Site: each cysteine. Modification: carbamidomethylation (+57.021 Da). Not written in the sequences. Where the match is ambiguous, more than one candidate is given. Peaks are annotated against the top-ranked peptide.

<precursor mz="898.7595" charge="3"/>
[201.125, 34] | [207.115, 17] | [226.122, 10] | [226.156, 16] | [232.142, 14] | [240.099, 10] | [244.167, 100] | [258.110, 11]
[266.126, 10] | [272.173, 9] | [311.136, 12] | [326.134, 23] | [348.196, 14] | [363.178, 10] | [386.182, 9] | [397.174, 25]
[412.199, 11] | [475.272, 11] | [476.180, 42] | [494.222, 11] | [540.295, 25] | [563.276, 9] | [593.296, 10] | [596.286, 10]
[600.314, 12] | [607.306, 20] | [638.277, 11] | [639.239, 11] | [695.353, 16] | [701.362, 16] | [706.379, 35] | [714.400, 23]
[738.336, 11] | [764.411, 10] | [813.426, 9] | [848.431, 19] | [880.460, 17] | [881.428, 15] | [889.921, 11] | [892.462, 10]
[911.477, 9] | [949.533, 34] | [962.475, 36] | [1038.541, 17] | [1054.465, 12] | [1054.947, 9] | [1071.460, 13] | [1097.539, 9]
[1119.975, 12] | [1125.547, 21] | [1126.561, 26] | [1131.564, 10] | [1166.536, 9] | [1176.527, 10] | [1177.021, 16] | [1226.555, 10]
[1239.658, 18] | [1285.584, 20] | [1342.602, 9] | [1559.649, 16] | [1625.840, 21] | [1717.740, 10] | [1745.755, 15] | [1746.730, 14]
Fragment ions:
226.156,y_2-H2O
244.167,y_2
363.178,internal PQH
386.182,b_3
412.199,internal WPQ
475.272,y_8++
494.222,internal PQHM
563.276,b_9++
600.314,b_5
607.306,internal PQHML
701.362,b_6
706.379,internal PQHMLV
848.431,b_7
949.533,y_8
962.475,b_8
1054.465,b_17++
1119.975,b_18++
1125.547,b_9
1176.527,b_19++
1177.021,b_19++ M+1
1285.584,b_10
1342.602,b_11
1559.649,b_13
1717.740,a_14
1745.755,b_14
Suggested sequence: RNDLTTFNYCGCGWPQHMLVPK
Est. probability: 99%
Elemental formula: C118H176N34O33S3; Monoisotopic mass: 2693.2301 Da; Mass error: +9.8 ppm; Backbone bonds with an ion: 14 of 21; Measured neutral mass: 2693.257 Da; Order not fixed by the main ion series: R1-D3, L4-T5, C12-G13, P15-H17, P21-K22

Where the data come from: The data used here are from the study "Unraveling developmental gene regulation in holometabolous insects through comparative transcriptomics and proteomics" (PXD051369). Organism: Bombyx mori. Experimental condition: material: whole animal; time: egg, freshly laid (white); stage: egg. Enzyme used for proteolysis: trypsin. Which instrument and fragmentation? Orbitrap Exploris 480 and HCD.